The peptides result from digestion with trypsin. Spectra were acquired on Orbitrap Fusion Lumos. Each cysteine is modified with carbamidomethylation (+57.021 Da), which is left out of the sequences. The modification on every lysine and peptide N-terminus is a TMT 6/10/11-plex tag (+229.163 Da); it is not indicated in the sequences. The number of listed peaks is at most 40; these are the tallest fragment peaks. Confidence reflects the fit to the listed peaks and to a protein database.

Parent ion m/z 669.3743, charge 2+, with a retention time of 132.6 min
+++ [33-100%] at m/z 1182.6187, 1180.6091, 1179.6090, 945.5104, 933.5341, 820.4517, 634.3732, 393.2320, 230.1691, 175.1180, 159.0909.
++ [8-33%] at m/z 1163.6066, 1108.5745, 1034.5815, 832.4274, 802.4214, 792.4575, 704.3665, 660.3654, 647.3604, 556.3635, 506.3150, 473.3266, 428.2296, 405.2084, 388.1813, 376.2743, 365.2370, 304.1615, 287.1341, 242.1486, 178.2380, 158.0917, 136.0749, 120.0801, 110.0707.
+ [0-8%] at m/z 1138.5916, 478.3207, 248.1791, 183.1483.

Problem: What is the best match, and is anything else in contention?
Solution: {"YLQWLTER": "99%"}

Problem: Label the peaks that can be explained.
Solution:
m/z 136.07: imm Y
m/z 158.09: y(1)-NH3
m/z 159.09: imm W
m/z 175.12: y(1)
m/z 230.17: intact tag
m/z 242.15: internal LQ
m/z 287.13: y(2)-NH3
m/z 304.16: y(2)
m/z 365.24: a(1)
m/z 388.18: y(3)-NH3
m/z 393.23: b(1)
m/z 405.21: y(3)
m/z 428.23: internal LQW
m/z 478.32: a(2)
m/z 506.32: b(2)
m/z 634.37: b(3)
m/z 660.37: precursor-H2O 2+
m/z 704.37: y(5)
m/z 792.46: a(4)
m/z 820.45: b(4)
m/z 832.43: y(6)
m/z 933.53: b(5)
m/z 945.51: y(7)
m/z 1034.58: b(6)